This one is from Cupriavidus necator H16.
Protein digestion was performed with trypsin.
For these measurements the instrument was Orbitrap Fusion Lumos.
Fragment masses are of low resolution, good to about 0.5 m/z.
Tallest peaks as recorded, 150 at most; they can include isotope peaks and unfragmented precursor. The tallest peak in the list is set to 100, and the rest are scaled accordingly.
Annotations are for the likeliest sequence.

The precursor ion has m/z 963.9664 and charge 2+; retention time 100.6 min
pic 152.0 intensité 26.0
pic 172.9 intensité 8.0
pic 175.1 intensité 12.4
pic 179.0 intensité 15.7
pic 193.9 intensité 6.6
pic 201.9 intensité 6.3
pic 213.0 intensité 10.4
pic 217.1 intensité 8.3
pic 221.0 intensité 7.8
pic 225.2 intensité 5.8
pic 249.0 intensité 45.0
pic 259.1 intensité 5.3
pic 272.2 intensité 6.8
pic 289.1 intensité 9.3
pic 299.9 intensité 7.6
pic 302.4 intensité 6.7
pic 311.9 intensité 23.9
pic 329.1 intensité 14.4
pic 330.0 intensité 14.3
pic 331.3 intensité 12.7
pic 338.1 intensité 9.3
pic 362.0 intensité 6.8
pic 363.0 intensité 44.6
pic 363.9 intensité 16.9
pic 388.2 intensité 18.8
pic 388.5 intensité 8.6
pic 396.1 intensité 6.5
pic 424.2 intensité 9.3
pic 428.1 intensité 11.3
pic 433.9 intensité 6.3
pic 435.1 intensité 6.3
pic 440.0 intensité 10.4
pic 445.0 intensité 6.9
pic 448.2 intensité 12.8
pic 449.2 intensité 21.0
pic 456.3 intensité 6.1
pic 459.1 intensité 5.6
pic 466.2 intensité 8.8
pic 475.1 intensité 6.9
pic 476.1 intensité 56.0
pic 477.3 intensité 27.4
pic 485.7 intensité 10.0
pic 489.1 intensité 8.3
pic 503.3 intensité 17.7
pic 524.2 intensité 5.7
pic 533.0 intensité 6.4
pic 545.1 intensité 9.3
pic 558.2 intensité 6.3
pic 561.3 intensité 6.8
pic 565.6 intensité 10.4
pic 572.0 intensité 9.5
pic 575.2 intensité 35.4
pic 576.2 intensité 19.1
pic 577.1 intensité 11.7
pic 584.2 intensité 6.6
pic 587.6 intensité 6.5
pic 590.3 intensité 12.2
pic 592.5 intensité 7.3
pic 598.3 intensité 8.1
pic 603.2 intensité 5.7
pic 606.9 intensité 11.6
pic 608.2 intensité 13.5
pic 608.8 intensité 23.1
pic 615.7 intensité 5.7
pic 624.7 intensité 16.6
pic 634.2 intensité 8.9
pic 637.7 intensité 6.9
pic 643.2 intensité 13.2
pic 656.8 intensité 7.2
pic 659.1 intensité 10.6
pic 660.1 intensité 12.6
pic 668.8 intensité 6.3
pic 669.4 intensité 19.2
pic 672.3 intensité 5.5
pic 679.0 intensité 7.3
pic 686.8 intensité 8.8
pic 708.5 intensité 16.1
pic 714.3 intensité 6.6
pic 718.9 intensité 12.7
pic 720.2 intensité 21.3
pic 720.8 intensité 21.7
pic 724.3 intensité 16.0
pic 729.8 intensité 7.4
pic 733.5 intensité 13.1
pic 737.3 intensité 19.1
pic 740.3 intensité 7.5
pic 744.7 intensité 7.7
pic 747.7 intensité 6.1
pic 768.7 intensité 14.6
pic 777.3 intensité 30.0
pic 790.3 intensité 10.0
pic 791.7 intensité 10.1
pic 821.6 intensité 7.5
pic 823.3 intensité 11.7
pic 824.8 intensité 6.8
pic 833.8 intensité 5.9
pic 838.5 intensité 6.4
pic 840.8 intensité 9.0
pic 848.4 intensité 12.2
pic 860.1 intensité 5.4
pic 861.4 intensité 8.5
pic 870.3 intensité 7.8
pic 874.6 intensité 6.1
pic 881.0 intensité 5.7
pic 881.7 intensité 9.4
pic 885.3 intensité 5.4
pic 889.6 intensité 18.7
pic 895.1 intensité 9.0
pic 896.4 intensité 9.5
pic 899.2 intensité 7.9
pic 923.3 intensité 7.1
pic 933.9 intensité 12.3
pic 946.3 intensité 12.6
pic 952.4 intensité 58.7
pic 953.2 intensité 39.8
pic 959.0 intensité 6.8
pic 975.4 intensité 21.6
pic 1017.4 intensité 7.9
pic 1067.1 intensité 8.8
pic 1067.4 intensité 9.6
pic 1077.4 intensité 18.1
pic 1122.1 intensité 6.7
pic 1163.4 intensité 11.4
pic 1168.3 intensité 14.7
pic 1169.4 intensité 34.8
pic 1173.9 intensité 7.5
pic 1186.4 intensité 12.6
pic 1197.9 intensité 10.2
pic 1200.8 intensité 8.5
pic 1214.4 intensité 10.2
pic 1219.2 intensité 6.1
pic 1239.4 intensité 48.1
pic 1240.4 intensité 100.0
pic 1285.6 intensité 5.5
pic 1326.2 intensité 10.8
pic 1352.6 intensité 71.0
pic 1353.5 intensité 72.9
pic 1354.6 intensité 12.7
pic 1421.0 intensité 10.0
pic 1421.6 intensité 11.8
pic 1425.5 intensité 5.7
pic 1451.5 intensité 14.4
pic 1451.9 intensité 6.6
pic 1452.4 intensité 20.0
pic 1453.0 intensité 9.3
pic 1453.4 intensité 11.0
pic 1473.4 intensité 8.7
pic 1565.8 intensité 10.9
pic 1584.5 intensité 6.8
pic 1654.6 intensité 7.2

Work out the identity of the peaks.
175.1: y1
388.2: y4
503.3: y5
590.3: y6
737.3: y7
952.4: y10
1067.4: y11
1168.3: y12
1239.4: y13
1352.6: y14
1451.5: y15
249.0: b2
363.0: b3
476.1: b4
575.2: b5
975.4: b9
720.2: y7-NH3
790.3: y8-H2O
459.1: b4-NH3
558.2: b5-NH3
221.0: a2
448.2: a4 or y9^2
953.2: y10 M+1
1353.5: y14 M+1

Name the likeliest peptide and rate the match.
M[Oxidation]TNIVLATDGSAFSDAAAR
Confidence: secure
Alternative assignments: none

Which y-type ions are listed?
y1, y4, y5, y6, y7, y10, y11, y12, y13, y14 and y15.